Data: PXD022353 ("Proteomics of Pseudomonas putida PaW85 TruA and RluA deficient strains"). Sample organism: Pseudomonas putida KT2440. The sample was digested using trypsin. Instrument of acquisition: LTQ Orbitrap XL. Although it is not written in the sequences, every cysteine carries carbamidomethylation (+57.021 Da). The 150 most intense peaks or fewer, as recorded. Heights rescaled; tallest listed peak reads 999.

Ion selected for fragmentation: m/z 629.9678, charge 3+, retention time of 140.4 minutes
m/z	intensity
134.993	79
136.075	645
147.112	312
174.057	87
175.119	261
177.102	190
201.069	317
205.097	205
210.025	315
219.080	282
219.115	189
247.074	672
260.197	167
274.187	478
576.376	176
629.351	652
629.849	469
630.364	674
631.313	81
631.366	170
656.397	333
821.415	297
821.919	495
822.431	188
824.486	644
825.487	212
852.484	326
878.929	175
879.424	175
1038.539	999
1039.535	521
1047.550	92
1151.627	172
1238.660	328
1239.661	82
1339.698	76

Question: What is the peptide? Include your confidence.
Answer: MDSSQTSLGEFESTLKK
Match confidence: good

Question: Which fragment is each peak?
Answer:
147.112: y1+
219.080: a2+
247.074: b2+
576.376: y5+
821.415: y15++
821.919: y15++ 13C
852.484: y7+
878.929: y16++
879.424: y16++ 13C
1038.539: y9+
1039.535: y9+ 13C
1151.627: y10+
1238.660: y11+
1239.661: y11+ 13C
1339.698: y12+

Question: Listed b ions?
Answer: b2.

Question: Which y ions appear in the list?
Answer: y1, y5, y7, y9, y10, y11, y12, y15 and y16.

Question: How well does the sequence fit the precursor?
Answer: The error is -6.1 ppm relative to the theoretical m/z of 629.9717.